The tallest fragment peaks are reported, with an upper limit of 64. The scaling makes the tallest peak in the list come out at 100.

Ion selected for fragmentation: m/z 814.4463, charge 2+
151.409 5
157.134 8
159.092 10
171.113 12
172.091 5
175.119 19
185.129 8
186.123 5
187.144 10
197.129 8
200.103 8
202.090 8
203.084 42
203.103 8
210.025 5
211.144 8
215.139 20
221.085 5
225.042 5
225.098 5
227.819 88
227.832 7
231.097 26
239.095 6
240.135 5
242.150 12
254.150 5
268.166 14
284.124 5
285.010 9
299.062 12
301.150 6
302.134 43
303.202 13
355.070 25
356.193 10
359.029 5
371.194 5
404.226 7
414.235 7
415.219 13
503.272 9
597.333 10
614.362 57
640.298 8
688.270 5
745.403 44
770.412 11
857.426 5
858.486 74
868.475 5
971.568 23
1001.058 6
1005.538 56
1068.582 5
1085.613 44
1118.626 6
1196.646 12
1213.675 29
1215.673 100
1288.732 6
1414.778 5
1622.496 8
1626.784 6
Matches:
1. TEALQNILMPITQR | toss-up
2. TEALQNIIMPITQR | toss-up
Mass alone cannot separate the I and L versions.
Marked peaks (best match): 858.49 = y7 | 614.36 = y5 | 745.40 = y6 | 1085.61 = y9 | 302.13 = b3 | 1213.68 = y10 | 231.10 = b2 | 971.57 = y8 | 215.14 = internal IT | 175.12 = y1 | 415.22 = b4 | 242.15 = internal LQ | 1196.65 = y10-17 | 770.41 = b7 | 597.33 = y5-17 | 187.14 = internal IT-28 | 356.19 = internal LQN | 203.10 = a2 | 157.13 = internal AL-28 | 211.14 = internal PI | 185.13 = internal AL | 640.30 = b6-17 | 197.13 = internal IT-18 | 404.23 = y3 | 1068.58 = y9-17 | 284.12 = b3-18

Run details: The peptides come from proteins digested with trypsin. Instrument: Orbitrap Exploris 240.